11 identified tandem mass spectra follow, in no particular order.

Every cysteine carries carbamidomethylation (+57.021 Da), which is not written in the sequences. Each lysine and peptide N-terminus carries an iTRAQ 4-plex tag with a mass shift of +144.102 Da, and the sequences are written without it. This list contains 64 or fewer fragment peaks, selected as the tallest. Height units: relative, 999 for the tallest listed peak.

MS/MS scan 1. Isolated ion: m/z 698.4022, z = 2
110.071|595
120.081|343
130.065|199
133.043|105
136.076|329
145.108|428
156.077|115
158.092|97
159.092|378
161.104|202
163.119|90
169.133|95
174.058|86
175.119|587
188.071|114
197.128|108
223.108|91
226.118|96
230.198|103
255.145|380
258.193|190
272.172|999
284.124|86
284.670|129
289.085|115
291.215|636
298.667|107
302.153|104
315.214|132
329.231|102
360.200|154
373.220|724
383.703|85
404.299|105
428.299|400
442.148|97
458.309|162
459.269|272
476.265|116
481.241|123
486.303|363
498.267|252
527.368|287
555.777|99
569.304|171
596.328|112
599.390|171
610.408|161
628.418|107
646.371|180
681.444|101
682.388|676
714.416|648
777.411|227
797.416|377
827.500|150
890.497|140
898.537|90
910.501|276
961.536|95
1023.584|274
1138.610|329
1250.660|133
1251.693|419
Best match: LDLLDLAPEPR
Posterior probability: 99%
Modified residues: only the fixed ones | Elemental formula: C60[13C]3H106N15[15N]O19 | Mass error: +0.5 ppm | From protein: Beta-1,4 N-acetylgalactosaminyltransferase 1 (B4galnt1, Q09200) | Protein positions: 49-59 | Protein's organism: Mus musculus | Measured neutral mass: 1394.790 Da | Residues the ladder does not order: P8-E9
Ion assignments:
110.071|595 ?
120.081|343 ?
130.065|199 ?
133.043|105 ?
136.076|329 ?
145.108|428 cleaved tag
156.077|115 ?
158.092|97 y1-NH3
159.092|378 ?
161.104|202 ?
163.119|90 ?
169.133|95 ?
174.058|86 ?
175.119|587 y1
188.071|114 ?
197.128|108 ?
223.108|91 ?
226.118|96 ?
230.198|103 a1
255.145|380 y2-NH3
258.193|190 b1
272.172|999 y2
284.124|86 ?
284.670|129 ?
289.085|115 ?
291.215|636 ?
298.667|107 ?
302.153|104 ?
315.214|132 ?
329.231|102 ?
360.200|154 ?
373.220|724 b2
383.703|85 ?
404.299|105 ?
428.299|400 ?
442.148|97 ?
458.309|162 a3
459.269|272 ?
476.265|116 ?
481.241|123 y4-NH3
486.303|363 b3
498.267|252 y4
527.368|287 ?
555.777|99 ?
569.304|171 y5
596.328|112 ?
599.390|171 b4
610.408|161 ?
628.418|107 ?
646.371|180 ?
681.444|101 ?
682.388|676 y6
714.416|648 b5
777.411|227 ?
797.416|377 y7
827.500|150 b6
890.497|140 ?
898.537|90 b7
910.501|276 y8
961.536|95 ?
1023.584|274 y9
1138.610|329 y10
1250.660|133 ?
1251.693|419 ?

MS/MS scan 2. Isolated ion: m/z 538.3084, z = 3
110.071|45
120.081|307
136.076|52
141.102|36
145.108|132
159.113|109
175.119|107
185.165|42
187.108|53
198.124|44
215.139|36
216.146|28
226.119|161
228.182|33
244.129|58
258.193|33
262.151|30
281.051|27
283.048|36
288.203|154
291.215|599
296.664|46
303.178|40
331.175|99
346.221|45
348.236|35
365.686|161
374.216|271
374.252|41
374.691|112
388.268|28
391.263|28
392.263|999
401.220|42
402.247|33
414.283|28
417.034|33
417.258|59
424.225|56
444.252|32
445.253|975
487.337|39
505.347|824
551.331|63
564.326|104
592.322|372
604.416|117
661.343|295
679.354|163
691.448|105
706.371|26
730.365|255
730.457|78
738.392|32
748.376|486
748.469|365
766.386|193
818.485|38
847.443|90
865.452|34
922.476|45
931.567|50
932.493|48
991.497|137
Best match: ASAAFSSVGSVITK
Posterior probability: 99%
Modified residues: only the fixed ones | Elemental formula: C66[13C]6H121N17[15N]2O22 | Mass error: -2.6 ppm | From protein: Tumor protein D52 (Tpd52, Q62393) | Protein positions: 149-162 | Protein's organism: Mus musculus | Measured neutral mass: 1611.903 Da | Residues the ladder does not order: none
Ion assignments:
110.071|45 ?
120.081|307 imm(F)
136.076|52 ?
141.102|36 ?
145.108|132 cleaved tag
159.113|109 int SV-CO
175.119|107 ?
185.165|42 ?
187.108|53 int SV
198.124|44 ?
215.139|36 int IT
216.146|28 b1
226.119|161 int SVG-H2O
228.182|33 ?
244.129|58 int SVG
258.193|33 ?
262.151|30 ?
281.051|27 ?
283.048|36 ?
288.203|154 ?
291.215|599 y1
296.664|46 ?
303.178|40 b2
331.175|99 ?
346.221|45 ?
348.236|35 ?
365.686|161 ?
374.216|271 b3
374.252|41 y2-H2O
374.691|112 ?
388.268|28 ?
391.263|28 ?
392.263|999 y2
401.220|42 ?
402.247|33 ?
414.283|28 ?
417.034|33 ?
417.258|59 a4
424.225|56 ?
444.252|32 ?
445.253|975 b4
487.337|39 y3-H2O
505.347|824 y3
551.331|63 ?
564.326|104 a5
592.322|372 b5
604.416|117 y4
661.343|295 b6-H2O
679.354|163 b6
691.448|105 y5
706.371|26 ?
730.365|255 ?
730.457|78 y6-H2O
738.392|32 a7
748.376|486 b7-H2O
748.469|365 y6
766.386|193 b7
818.485|38 ?
847.443|90 b8-H2O
865.452|34 b8
922.476|45 b9
931.567|50 ?
932.493|48 ?
991.497|137 b10-H2O

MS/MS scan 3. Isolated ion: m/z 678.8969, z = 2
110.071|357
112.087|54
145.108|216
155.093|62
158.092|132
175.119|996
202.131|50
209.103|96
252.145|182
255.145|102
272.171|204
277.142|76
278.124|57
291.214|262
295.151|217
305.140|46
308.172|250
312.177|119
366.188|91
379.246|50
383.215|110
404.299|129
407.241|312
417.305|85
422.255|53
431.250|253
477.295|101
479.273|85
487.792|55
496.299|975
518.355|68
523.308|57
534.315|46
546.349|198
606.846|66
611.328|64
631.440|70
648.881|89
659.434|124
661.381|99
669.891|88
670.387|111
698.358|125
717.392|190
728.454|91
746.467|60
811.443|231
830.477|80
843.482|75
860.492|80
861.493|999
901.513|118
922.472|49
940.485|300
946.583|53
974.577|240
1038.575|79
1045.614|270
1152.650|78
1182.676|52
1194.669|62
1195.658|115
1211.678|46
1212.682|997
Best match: KELSDIAHR
Posterior probability: 99%
Modified residues: only the fixed ones | Elemental formula: C53[13C]6H101N17[15N]2O17 | Mass error: +2.0 ppm | Measured neutral mass: 1355.779 Da | Residues the ladder does not order: none
Ion assignments:
110.071|357 imm(H)
112.087|54 imm(R-NH3)
145.108|216 cleaved tag
155.093|62 ?
158.092|132 y1-NH3
175.119|996 y1
202.131|50 ?
209.103|96 int AH
252.145|182 ?
255.145|102 ?
272.171|204 ?
277.142|76 ?
278.124|57 ?
291.214|262 ?
295.151|217 y2-NH3
305.140|46 ?
308.172|250 ?
312.177|119 y2
366.188|91 y3-NH3
379.246|50 ?
383.215|110 y3
404.299|129 ?
407.241|312 ?
417.305|85 b1
422.255|53 ?
431.250|253 b5^2
477.295|101 ?
479.273|85 y4-NH3
487.792|55 b6^2
496.299|975 y4
518.355|68 a2
523.308|57 b7^2
534.315|46 ?
546.349|198 b2
606.846|66 ?
611.328|64 y5
631.440|70 a3
648.881|89 ?
659.434|124 b3
661.381|99 ?
669.891|88 precursor-H2O^2
670.387|111 precursor-NH3^2
698.358|125 y6
717.392|190 ?
728.454|91 b4-H2O
746.467|60 b4
811.443|231 y7
830.477|80 ?
843.482|75 b5-H2O
860.492|80 ?
861.493|999 b5
901.513|118 ?
922.472|49 y8-H2O
940.485|300 y8
946.583|53 a6
974.577|240 b6
1038.575|79 ?
1045.614|270 b7
1152.650|78 ?
1182.676|52 b8
1194.669|62 ?
1195.658|115 ?
1211.678|46 ?
1212.682|997 ?

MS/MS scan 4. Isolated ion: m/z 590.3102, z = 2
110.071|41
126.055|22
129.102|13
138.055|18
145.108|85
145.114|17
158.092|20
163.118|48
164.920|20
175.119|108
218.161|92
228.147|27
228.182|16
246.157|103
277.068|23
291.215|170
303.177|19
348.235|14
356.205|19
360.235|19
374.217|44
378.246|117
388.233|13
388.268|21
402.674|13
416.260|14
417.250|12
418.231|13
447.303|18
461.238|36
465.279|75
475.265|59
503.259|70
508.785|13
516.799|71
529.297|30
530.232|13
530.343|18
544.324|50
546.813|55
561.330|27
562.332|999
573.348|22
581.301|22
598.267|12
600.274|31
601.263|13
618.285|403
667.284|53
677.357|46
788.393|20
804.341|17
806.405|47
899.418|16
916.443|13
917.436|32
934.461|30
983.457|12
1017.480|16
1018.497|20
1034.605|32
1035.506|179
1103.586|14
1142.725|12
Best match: TQEDPSSK
Posterior probability: 99%
Modified residues: only the fixed ones | Elemental formula: C43[13C]6H82N12[15N]2O19 | Mass error: +3.0 ppm | From protein: GDP-fucose transporter 1 (Slc35c1, Q8BLX4) | Protein positions: 347-354 | Protein's organism: Mus musculus | Measured neutral mass: 1178.606 Da | Residues the ladder does not order: none
Ion assignments:
110.071|41 ?
126.055|22 ?
129.102|13 ?
138.055|18 ?
145.108|85 cleaved tag
145.114|17 ?
158.092|20 ?
163.118|48 ?
164.920|20 ?
175.119|108 ?
218.161|92 a1
228.147|27 ?
228.182|16 ?
246.157|103 b1
277.068|23 ?
291.215|170 y1
303.177|19 ?
348.235|14 ?
356.205|19 b2-H2O
360.235|19 y2-H2O
374.217|44 b2
378.246|117 y2
388.233|13 ?
388.268|21 ?
402.674|13 ?
416.260|14 ?
417.250|12 ?
418.231|13 ?
447.303|18 ?
461.238|36 ?
465.279|75 y3
475.265|59 a3
503.259|70 b3
508.785|13 ?
516.799|71 ?
529.297|30 ?
530.232|13 ?
530.343|18 ?
544.324|50 y4-H2O
546.813|55 ?
561.330|27 ?
562.332|999 y4
573.348|22 ?
581.301|22 precursor-H2O^2
598.267|12 ?
600.274|31 b4-H2O
601.263|13 b4-NH3
618.285|403 b4
667.284|53 ?
677.357|46 y5
788.393|20 y6-H2O
804.341|17 ?
806.405|47 y6
899.418|16 ?
916.443|13 y7-H2O
917.436|32 y7-NH3
934.461|30 y7
983.457|12 ?
1017.480|16 ?
1018.497|20 ?
1034.605|32 ?
1035.506|179 ?
1103.586|14 ?
1142.725|12 ?

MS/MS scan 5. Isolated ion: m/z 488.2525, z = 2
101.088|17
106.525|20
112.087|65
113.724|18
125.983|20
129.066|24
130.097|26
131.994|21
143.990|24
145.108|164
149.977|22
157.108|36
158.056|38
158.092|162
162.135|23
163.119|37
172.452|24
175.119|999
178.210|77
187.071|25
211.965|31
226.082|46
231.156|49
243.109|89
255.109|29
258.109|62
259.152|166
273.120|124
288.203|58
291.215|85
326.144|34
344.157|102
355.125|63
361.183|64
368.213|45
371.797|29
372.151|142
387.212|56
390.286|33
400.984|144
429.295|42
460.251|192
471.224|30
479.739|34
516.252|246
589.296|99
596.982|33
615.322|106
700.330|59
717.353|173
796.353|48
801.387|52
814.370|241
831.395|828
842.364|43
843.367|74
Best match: NQEVADR
Posterior probability: 99%
Modified residues: only the fixed ones | Elemental formula: C36[13C]3H66N13[15N]O15 | Mass error: +0.1 ppm | From protein: Cilia- and flagella-associated protein 45 (Cfap45, Q9D9U9) | Protein positions: 394-400 | Protein's organism: Mus musculus | Measured neutral mass: 974.490 Da | Residues the ladder does not order: A5-D6
Ion assignments:
101.088|17 ?
106.525|20 ?
112.087|65 imm(R-NH3)
113.724|18 ?
125.983|20 ?
129.066|24 ?
130.097|26 ?
131.994|21 ?
143.990|24 ?
145.108|164 cleaved tag
149.977|22 ?
157.108|36 y1-H2O
158.056|38 ?
158.092|162 y1-NH3
162.135|23 ?
163.119|37 ?
172.452|24 ?
175.119|999 y1
178.210|77 ?
187.071|25 int AD
211.965|31 ?
226.082|46 ?
231.156|49 a1
243.109|89 ?
255.109|29 ?
258.109|62 int QE
259.152|166 b1
273.120|124 y2-NH3
288.203|58 ?
291.215|85 ?
326.144|34 ?
344.157|102 y3-NH3
355.125|63 ?
361.183|64 y3
368.213|45 ?
371.797|29 ?
372.151|142 ?
387.212|56 b2
390.286|33 ?
400.984|144 ?
429.295|42 ?
460.251|192 y4
471.224|30 ?
479.739|34 precursor-NH3^2
516.252|246 b3
589.296|99 y5
596.982|33 ?
615.322|106 b4
700.330|59 y6-NH3
717.353|173 y6
796.353|48 ?
801.387|52 b6
814.370|241 ?
831.395|828 ?
842.364|43 ?
843.367|74 ?

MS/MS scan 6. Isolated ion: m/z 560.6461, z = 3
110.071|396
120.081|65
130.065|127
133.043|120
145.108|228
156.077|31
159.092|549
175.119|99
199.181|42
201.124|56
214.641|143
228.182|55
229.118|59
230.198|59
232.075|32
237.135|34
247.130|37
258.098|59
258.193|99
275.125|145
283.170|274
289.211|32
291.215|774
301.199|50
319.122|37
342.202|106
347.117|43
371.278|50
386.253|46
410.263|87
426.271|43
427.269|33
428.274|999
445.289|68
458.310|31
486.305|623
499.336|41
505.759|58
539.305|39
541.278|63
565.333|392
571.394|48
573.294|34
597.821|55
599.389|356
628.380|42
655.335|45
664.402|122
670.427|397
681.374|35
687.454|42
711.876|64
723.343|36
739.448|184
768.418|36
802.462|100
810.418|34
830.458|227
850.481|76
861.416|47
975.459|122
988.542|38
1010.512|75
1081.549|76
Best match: ILDIACWVHHK
Posterior probability: 99%
Modified residues: only the fixed ones | Elemental formula: C72[13C]6H122N20[15N]2O17S | Mass error: -3.3 ppm | From protein: Cathepsin D (Ctsd, P18242) | Protein positions: 112-122 | Protein's organism: Mus musculus | Measured neutral mass: 1678.916 Da | Residues the ladder does not order: none
Ion assignments:
110.071|396 imm(H)
120.081|65 ?
130.065|127 ?
133.043|120 imm(C(cam))
145.108|228 cleaved tag
156.077|31 ?
159.092|549 imm(W)
175.119|99 ?
199.181|42 ?
201.124|56 int LD-CO
214.641|143 y2^2
228.182|55 ?
229.118|59 int LD
230.198|59 a1
232.075|32 int AC
237.135|34 int VH
247.130|37 int HH-CO
258.098|59 ?
258.193|99 b1
275.125|145 int HH
283.170|274 y3^2
289.211|32 ?
291.215|774 y1
301.199|50 ?
319.122|37 int CW-CO
342.202|106 int LDI
347.117|43 int CW
371.278|50 b2
386.253|46 ?
410.263|87 y2-H2O
426.271|43 ?
427.269|33 ?
428.274|999 y2
445.289|68 ?
458.310|31 a3
486.305|623 b3
499.336|41 ?
505.759|58 y6^2
539.305|39 ?
541.278|63 y7^2
565.333|392 y3
571.394|48 a4
573.294|34 ?
597.821|55 y8^2
599.389|356 b4
628.380|42 ?
655.335|45 y9^2
664.402|122 y4
670.427|397 b5
681.374|35 ?
687.454|42 ?
711.876|64 y10^2
723.343|36 ?
739.448|184 ?
768.418|36 ?
802.462|100 a6
810.418|34 ?
830.458|227 b6
850.481|76 y5
861.416|47 ?
975.459|122 ?
988.542|38 ?
1010.512|75 y6
1081.549|76 y7

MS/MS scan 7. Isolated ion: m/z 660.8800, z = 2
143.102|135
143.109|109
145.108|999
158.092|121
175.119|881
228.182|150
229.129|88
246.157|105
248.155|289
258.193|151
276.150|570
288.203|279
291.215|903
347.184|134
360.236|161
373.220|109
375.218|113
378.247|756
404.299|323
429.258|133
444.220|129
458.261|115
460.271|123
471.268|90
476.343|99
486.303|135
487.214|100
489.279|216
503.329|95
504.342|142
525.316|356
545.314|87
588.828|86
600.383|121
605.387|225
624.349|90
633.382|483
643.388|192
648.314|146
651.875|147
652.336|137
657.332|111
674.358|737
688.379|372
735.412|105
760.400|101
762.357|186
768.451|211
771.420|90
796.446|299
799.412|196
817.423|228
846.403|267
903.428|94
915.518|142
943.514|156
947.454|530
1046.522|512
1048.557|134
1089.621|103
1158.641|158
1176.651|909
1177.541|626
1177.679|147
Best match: SKEYFSK
Posterior probability: 99%
Modified residues: only the fixed ones | Elemental formula: C53[13C]9H97N12[15N]3O16 | Mass error: +0.3 ppm | Measured neutral mass: 1319.745 Da | Residues the ladder does not order: none
Ion assignments:
143.102|135 ?
143.109|109 ?
145.108|999 cleaved tag
158.092|121 ?
175.119|881 ?
228.182|150 ?
229.129|88 ?
246.157|105 ?
248.155|289 ?
258.193|151 ?
276.150|570 ?
288.203|279 ?
291.215|903 y1
347.184|134 ?
360.236|161 y2-H2O
373.220|109 ?
375.218|113 ?
378.247|756 y2
404.299|323 ?
429.258|133 ?
444.220|129 ?
458.261|115 ?
460.271|123 ?
471.268|90 ?
476.343|99 a2
486.303|135 ?
487.214|100 ?
489.279|216 ?
503.329|95 ?
504.342|142 b2
525.316|356 y3
545.314|87 y6^2
588.828|86 ?
600.383|121 ?
605.387|225 a3
624.349|90 ?
633.382|483 b3
643.388|192 ?
648.314|146 ?
651.875|147 precursor-H2O^2
652.336|137 ?
657.332|111 ?
674.358|737 ?
688.379|372 y4
735.412|105 ?
760.400|101 ?
762.357|186 ?
768.451|211 a4
771.420|90 ?
796.446|299 b4
799.412|196 y5-H2O
817.423|228 y5
846.403|267 ?
903.428|94 ?
915.518|142 a5
943.514|156 b5
947.454|530 ?
1046.522|512 ?
1048.557|134 ?
1089.621|103 y6
1158.641|158 ?
1176.651|909 ?
1177.541|626 ?
1177.679|147 ?

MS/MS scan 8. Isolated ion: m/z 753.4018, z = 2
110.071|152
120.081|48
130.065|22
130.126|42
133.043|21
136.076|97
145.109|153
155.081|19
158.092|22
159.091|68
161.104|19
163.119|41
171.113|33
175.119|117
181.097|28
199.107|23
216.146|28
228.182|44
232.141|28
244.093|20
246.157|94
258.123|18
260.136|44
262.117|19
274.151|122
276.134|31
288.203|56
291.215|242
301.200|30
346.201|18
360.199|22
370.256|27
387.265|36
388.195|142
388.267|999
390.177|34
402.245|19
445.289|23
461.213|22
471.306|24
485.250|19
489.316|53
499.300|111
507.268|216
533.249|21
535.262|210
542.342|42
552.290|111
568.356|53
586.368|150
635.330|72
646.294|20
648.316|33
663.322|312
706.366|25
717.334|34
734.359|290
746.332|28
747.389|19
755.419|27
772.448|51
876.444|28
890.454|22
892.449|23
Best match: ENFQAWPTPK
Posterior probability: 99%
Modified residues: only the fixed ones | Elemental formula: C65[13C]6H104N16[15N]2O18 | Mass error: -1.8 ppm | From protein: Predicted gene 15229 (Gm15229, A0ABJ3HNY8) | Protein positions: 279-288 | Protein's organism: Mus musculus | Measured neutral mass: 1504.789 Da | Residues the ladder does not order: none
Ion assignments:
110.071|152 ?
120.081|48 imm(F)
130.065|22 ?
130.126|42 ?
133.043|21 ?
136.076|97 ?
145.109|153 cleaved tag
155.081|19 ?
158.092|22 ?
159.091|68 imm(W)
161.104|19 ?
163.119|41 ?
171.113|33 int PT-CO
175.119|117 ?
181.097|28 int PT-H2O
199.107|23 int PT
216.146|28 ?
228.182|44 ?
232.141|28 ?
244.093|20 ?
246.157|94 a1
258.123|18 int AW
260.136|44 ?
262.117|19 int NF
274.151|122 b1
276.134|31 int FQ
288.203|56 ?
291.215|242 y1
301.200|30 ?
346.201|18 ?
360.199|22 a2
370.256|27 y2-H2O
387.265|36 ?
388.195|142 b2
388.267|999 y2
390.177|34 int NFQ
402.245|19 ?
445.289|23 ?
461.213|22 int NFQA
471.306|24 y3-H2O
485.250|19 ?
489.316|53 y3
499.300|111 ?
507.268|216 a3
533.249|21 int FQAW
535.262|210 b3
542.342|42 ?
552.290|111 ?
568.356|53 y4-H2O
586.368|150 y4
635.330|72 a4
646.294|20 b4-NH3
648.316|33 ?
663.322|312 b4
706.366|25 a5
717.334|34 b5-NH3
734.359|290 b5
746.332|28 ?
747.389|19 ?
755.419|27 y5-NH3
772.448|51 y5
876.444|28 ?
890.454|22 ?
892.449|23 ?

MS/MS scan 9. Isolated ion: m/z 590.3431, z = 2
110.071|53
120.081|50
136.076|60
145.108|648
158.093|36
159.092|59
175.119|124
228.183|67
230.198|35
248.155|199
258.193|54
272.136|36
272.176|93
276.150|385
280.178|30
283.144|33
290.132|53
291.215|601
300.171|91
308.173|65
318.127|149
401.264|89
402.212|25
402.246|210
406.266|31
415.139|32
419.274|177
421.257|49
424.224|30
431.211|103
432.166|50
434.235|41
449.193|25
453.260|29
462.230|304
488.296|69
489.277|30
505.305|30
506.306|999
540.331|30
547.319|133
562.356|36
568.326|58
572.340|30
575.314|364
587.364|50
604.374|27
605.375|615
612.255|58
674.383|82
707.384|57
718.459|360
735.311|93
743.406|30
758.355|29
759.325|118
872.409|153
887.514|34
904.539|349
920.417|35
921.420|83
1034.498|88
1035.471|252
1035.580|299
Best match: MWLVSQK
Posterior probability: 99%
Modified residues: only the fixed ones | Elemental formula: C49[13C]6H90N12[15N]2O12S | Mass error: -0.8 ppm | From protein: Maestro heat-like repeat-containing protein family member 2B (Mroh2b, Q7M6Y6) | Protein positions: 891-897 | Protein's organism: Mus musculus | Measured neutral mass: 1178.672 Da | Residues the ladder does not order: none
Ion assignments:
110.071|53 ?
120.081|50 ?
136.076|60 ?
145.108|648 cleaved tag
158.093|36 ?
159.092|59 imm(W)
175.119|124 ?
228.183|67 ?
230.198|35 ?
248.155|199 a1
258.193|54 ?
272.136|36 ?
272.176|93 int WL-CO
276.150|385 b1
280.178|30 ?
283.144|33 ?
290.132|53 ?
291.215|601 y1
300.171|91 int WL
308.173|65 ?
318.127|149 ?
401.264|89 y2-H2O
402.212|25 ?
402.246|210 y2-NH3
406.266|31 ?
415.139|32 ?
419.274|177 y2
421.257|49 ?
424.224|30 ?
431.211|103 ?
432.166|50 ?
434.235|41 a2
449.193|25 ?
453.260|29 ?
462.230|304 b2
488.296|69 y3-H2O
489.277|30 y3-NH3
505.305|30 ?
506.306|999 y3
540.331|30 ?
547.319|133 a3
562.356|36 ?
568.326|58 ?
572.340|30 ?
575.314|364 b3
587.364|50 y4-H2O
604.374|27 ?
605.375|615 y4
612.255|58 ?
674.383|82 b4
707.384|57 ?
718.459|360 y5
735.311|93 ?
743.406|30 b5-H2O
758.355|29 ?
759.325|118 ?
872.409|153 ?
887.514|34 y6-NH3
904.539|349 y6
920.417|35 ?
921.420|83 ?
1034.498|88 ?
1035.471|252 ?
1035.580|299 ?

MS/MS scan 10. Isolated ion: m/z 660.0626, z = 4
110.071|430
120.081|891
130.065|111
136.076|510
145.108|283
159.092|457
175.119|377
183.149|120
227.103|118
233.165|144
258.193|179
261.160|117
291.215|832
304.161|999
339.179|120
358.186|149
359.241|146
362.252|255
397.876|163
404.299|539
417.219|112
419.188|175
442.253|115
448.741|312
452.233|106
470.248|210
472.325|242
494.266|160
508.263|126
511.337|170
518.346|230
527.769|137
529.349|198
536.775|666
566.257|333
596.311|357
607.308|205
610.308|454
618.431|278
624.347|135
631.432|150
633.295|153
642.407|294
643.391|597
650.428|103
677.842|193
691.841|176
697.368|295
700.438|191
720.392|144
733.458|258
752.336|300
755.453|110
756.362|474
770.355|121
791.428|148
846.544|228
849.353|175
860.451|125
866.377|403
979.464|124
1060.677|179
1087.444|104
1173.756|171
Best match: STHHLASHGFYEFLNWFDER
Posterior probability: 99%
Modified residues: only the fixed ones | Elemental formula: C120[13C]3H165N32[15N]O33 | Mass error: -4.0 ppm | From protein: Dolichyl-diphosphooligosaccharide--protein glycosyltransferase subunit STT3B (Stt3b, Q3TDQ1) | Protein positions: 107-126 | Protein's organism: Mus musculus | Measured neutral mass: 2636.221 Da | Residues the ladder does not order: S1-H3, S7-H8
Ion assignments:
110.071|430 imm(H)
120.081|891 imm(F)
130.065|111 ?
136.076|510 imm(Y)
145.108|283 cleaved tag
159.092|457 imm(W)
175.119|377 y1
183.149|120 ?
227.103|118 ?
233.165|144 int FL-CO
258.193|179 ?
261.160|117 int FL
291.215|832 ?
304.161|999 y2
339.179|120 b8^3
358.186|149 b9^3
359.241|146 ?
362.252|255 ?
397.876|163 ?
404.299|539 ?
417.219|112 ?
419.188|175 y3
442.253|115 a3
448.741|312 ?
452.233|106 b3-H2O
470.248|210 b3
472.325|242 ?
494.266|160 ?
508.263|126 b8^2
511.337|170 ?
518.346|230 ?
527.769|137 b9-H2O^2
529.349|198 ?
536.775|666 b9^2
566.257|333 y4
596.311|357 ?
607.308|205 b4
610.308|454 b10^2
618.431|278 ?
624.347|135 ?
631.432|150 ?
633.295|153 ?
642.407|294 ?
643.391|597 ?
650.428|103 ?
677.842|193 ?
691.841|176 b11^2
697.368|295 ?
700.438|191 ?
720.392|144 b5
733.458|258 ?
752.336|300 y5
755.453|110 ?
756.362|474 b12^2
770.355|121 ?
791.428|148 b6
846.544|228 ?
849.353|175 y6-NH3
860.451|125 b7-H2O
866.377|403 y6
979.464|124 y7
1060.677|179 ?
1087.444|104 ?
1173.756|171 ?

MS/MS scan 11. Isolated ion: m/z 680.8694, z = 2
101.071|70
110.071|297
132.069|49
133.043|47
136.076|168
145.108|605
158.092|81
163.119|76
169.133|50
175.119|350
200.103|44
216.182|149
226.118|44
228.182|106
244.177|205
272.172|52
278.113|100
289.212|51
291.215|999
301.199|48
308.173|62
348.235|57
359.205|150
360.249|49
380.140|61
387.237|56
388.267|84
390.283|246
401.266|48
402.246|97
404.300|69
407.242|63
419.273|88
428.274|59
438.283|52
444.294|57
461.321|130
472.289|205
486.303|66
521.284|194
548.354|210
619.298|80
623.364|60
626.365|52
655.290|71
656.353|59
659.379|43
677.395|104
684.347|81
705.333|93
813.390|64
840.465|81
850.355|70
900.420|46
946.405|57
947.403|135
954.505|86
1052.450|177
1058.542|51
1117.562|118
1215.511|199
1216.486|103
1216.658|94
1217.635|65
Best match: VYNYESAVK
Posterior probability: 99%
Modified residues: only the fixed ones | Elemental formula: C57[13C]6H97N13[15N]2O18 | Mass error: -2.6 ppm | From protein: Putative malate dehydrogenase 1B (Mdh1b, Q5F204) | Protein positions: 327-335 | Protein's organism: Mus musculus | Measured neutral mass: 1359.724 Da | Residues the ladder does not order: none
Ion assignments:
101.071|70 ?
110.071|297 ?
132.069|49 ?
133.043|47 ?
136.076|168 imm(Y)
145.108|605 cleaved tag
158.092|81 ?
163.119|76 ?
169.133|50 ?
175.119|350 ?
200.103|44 ?
216.182|149 a1
226.118|44 ?
228.182|106 ?
244.177|205 b1
272.172|52 ?
278.113|100 ?
289.212|51 ?
291.215|999 y1
301.199|48 ?
308.173|62 ?
348.235|57 ?
359.205|150 ?
360.249|49 ?
380.140|61 ?
387.237|56 ?
388.267|84 ?
390.283|246 y2
401.266|48 ?
402.246|97 ?
404.300|69 ?
407.242|63 b2
419.273|88 ?
428.274|59 ?
438.283|52 ?
444.294|57 y3-NH3
461.321|130 y3
472.289|205 ?
486.303|66 ?
521.284|194 b3
548.354|210 y4
619.298|80 ?
623.364|60 ?
626.365|52 ?
655.290|71 ?
656.353|59 a4
659.379|43 y5-H2O
677.395|104 y5
684.347|81 b4
705.333|93 ?
813.390|64 b5
840.465|81 y6
850.355|70 ?
900.420|46 b6
946.405|57 ?
947.403|135 ?
954.505|86 y7
1052.450|177 ?
1058.542|51 ?
1117.562|118 y8
1215.511|199 ?
1216.486|103 ?
1216.658|94 ?
1217.635|65 ?

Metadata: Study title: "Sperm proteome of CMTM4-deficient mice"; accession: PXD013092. The sample comes from Mus musculus. Recorded for this sample: material: sperm; itraq mix: Cmtm4 knockout and wild type. Proteins were digested with trypsin. Acquired on Q Exactive.